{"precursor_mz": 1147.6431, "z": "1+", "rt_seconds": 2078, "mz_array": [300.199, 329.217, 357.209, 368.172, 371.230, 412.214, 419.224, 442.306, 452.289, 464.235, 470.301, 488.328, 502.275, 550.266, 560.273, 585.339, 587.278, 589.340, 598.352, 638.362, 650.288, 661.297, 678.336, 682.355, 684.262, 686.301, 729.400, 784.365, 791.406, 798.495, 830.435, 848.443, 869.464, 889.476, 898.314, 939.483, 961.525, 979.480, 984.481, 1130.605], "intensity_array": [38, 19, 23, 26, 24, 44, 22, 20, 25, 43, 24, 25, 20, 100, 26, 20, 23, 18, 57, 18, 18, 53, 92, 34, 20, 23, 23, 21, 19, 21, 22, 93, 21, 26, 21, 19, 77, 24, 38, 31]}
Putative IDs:
#1 SVIGLQMGTNK (prob. 90%)
Modifications: none
Formula: C48H86N14O16S
Calculated monoisotopic mass: 1146.6067 Da
Protein: Calponin-3 (CNN3, Q15417)
Position in protein: 162-172
Protein's organism: Homo sapiens
Neutral mass: 1146.636 Da
Stretches of unproven order: S1-V2, G8-K11
Matched peaks: 419.224 [y4], 550.266 [y5], 678.336 [y6], 791.406 [y7], 848.443 [y8], 961.525 [y9], 300.199 [b3], 357.209 [b4], 470.301 [b5], 598.352 [b6], 729.400 [b7], 661.297 [y6-NH3], 830.435 [y8-H2O], 452.289 [b5-H2O], 869.464 [b9-H2O], 984.481 [b10-NH3], 329.217 [a4], 442.306 [a5], 1130.605 [p-NH3]

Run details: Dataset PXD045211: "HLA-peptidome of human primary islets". Taxon: Homo sapiens. The sample: material: pancreatic islets; clinical group: non-diabetic donor; treatment: none (untreated); extract: HLA class I-bound peptides (W6/32 immunoprecipitation). The peptides under study were measured in the absence of a protease digestion step. Source instrument: timsTOF SCP.